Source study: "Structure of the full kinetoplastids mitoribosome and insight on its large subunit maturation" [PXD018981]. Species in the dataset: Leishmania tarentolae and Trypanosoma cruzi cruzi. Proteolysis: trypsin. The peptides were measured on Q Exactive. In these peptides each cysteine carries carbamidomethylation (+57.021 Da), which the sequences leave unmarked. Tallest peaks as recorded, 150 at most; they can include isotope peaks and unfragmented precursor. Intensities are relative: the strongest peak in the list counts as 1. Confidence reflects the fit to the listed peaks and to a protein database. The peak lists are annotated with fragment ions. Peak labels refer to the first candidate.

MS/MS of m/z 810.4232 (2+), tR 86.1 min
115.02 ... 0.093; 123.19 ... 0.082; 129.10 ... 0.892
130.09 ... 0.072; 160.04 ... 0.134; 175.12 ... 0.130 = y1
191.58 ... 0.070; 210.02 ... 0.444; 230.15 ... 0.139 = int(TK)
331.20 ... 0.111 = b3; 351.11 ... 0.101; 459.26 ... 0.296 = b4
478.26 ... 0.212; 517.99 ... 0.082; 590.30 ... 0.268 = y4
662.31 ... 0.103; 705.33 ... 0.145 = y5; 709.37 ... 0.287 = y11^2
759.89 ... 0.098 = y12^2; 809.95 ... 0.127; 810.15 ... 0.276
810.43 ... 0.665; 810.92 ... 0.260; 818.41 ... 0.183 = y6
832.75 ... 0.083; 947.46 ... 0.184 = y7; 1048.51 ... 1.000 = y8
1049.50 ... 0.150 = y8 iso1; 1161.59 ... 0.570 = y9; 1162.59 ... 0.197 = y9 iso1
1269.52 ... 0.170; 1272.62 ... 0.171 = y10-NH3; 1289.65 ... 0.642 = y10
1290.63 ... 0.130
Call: TTKQITEIDQWTR - 99%
Elemental formula: C70H114N20O24
Calculated mass: 1618.8315 Da
Intensity explained: 53%
Bond coverage: 10 of 12
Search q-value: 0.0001